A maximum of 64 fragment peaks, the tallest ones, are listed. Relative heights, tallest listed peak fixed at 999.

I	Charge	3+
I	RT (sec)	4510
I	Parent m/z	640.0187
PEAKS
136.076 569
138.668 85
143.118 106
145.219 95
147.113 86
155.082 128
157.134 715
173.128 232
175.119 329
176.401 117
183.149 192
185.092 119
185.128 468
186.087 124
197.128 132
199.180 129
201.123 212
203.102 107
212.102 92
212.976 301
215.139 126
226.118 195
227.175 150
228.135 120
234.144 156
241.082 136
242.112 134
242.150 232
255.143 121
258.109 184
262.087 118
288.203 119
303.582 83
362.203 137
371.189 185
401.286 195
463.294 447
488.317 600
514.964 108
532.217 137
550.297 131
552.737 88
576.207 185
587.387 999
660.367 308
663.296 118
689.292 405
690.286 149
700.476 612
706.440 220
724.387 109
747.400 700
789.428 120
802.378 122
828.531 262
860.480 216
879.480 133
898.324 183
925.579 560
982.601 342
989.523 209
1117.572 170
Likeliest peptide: ALGGASGGYTTGPGALVSLLR (99%)
Mods: none | Formula: C84H140N24O27 | Share of listed intensity explained: 56% | Bonds covered: 11 of 20 | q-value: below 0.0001
Fragment assignments: [(587.387, "y5"), (157.134, "a2"), (700.476, "y6"), (488.317, "y4"), (136.076, "immonium Y"), (925.579, "y9"), (185.128, "b2"), (463.294, "y9++"), (982.601, "y10"), (175.119, "y1"), (828.531, "y8"), (173.128, "internal SL-CO"), (242.150, "b3"), (201.123, "internal SL"), (401.286, "y3"), (226.118, "internal PGA"), (227.175, "internal LL"), (199.180, "internal LL-CO"), (155.082, "internal GP"), (186.087, "internal GGA"), (228.135, "internal LGG"), (185.092, "internal TT-H2O"), (288.203, "y2"), (203.102, "internal TT"), (212.102, "internal GPG")]
Likely interfering peptide: NM[Oxidation]ADQIIQEISGQIQSK [z=3] - y1 147.113, y2 234.144, b2 262.087, y3 362.203, b5 576.207, y6 660.367, b6 689.292, y7 747.400, b7 802.378, y8 860.480, y9 989.523

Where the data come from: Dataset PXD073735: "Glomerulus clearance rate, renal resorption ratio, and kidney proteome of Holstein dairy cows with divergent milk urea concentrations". Taxon: Bos taurus. The sample: strain: German Holstein; material: kidney cortex and medulla; medium: total mixed ration, 15% crude protein. The proteins had been digested by trypsin. The measurements were made on Q Exactive HF.